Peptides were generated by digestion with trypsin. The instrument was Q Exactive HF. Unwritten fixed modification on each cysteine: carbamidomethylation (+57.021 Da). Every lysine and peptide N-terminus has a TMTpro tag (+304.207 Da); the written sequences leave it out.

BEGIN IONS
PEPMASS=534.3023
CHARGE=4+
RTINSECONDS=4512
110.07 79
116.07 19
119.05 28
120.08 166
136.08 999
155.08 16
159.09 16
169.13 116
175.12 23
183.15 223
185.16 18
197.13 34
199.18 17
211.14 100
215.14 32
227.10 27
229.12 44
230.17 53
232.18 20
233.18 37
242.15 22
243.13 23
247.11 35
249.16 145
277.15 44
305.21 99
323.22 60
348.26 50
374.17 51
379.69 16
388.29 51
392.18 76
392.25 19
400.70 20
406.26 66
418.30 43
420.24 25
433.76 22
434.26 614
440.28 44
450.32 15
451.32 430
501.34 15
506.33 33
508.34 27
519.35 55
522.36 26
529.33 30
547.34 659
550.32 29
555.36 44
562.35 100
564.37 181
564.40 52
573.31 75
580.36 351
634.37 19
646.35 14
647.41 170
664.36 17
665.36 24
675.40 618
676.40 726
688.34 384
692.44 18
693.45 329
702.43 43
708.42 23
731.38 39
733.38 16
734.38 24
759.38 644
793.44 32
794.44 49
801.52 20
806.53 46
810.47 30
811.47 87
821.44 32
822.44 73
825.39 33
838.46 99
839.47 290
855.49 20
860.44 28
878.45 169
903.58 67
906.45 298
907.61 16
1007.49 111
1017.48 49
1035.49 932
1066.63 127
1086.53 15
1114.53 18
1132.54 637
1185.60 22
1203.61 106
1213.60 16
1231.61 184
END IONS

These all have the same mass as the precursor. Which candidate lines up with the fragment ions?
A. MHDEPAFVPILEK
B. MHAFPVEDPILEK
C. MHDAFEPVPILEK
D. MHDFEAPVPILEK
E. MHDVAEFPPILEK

Which one? C, MHDAFEPVPILEK.

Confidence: very strong
Ion assignments: immonium H at 110.07, immonium F at 120.08, cleaved tag at 305.21, internal FEP at 374.17, y1 at 451.32, y2-H2O at 562.35, b2 at 573.31, y2 at 580.36, b3 at 688.34, y3 at 693.45, a4 at 731.38, b4 at 759.38, y4 at 806.53, a5 at 878.45, y5 at 903.58, b5 at 906.45, a6 at 1007.49, b6-H2O at 1017.48, b6 at 1035.49, b7-H2O at 1114.53, b7 at 1132.54, a8 at 1203.61, b8-H2O at 1213.60, b8 at 1231.61